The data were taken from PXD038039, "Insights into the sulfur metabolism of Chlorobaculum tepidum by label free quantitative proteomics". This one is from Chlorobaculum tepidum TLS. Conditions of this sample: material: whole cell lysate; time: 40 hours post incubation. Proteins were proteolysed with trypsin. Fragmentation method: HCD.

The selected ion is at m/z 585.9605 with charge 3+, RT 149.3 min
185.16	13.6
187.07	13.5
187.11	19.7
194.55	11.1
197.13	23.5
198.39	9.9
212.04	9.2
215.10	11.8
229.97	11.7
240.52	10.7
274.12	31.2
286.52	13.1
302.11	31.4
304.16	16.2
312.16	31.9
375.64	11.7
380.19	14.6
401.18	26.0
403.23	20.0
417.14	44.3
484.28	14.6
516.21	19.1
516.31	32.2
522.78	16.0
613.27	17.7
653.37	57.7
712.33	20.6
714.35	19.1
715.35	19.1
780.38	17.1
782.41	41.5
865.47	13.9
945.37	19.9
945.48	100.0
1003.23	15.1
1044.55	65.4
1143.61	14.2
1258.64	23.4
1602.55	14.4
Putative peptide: PVDWDVVYEHIVER, 0.99
Molecular formula: C81H118N20O24; Share of listed intensity explained: 78%; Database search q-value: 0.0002; Source protein: Phosphofructokinase (pfk-1, Q8KC23); Species: Chlorobaculum tepidum
Fragment annotation: y2 +ER 304.16; y3 +V 403.23; y4 +I 516.31; y5 +H 653.37; y6 +E 782.41; y7 +Y 945.48; y8 +V 1044.55; y8(2+) 522.78; y9 +V 1143.61; y10 +D 1258.64; y12(2+) +DW 780.38; b2 +PV 197.13; b3 +D 312.16; b5 +WD 613.27; b6 +V 712.33; y11-17(2+) 714.35; int(VD-28) 187.11; int(VD) 215.10; int(DW-28) 274.12; int(DW) 302.11; int(EHI) 380.19; int(VDW) 401.18; int(DWD) 417.14; int(VDWD) 516.21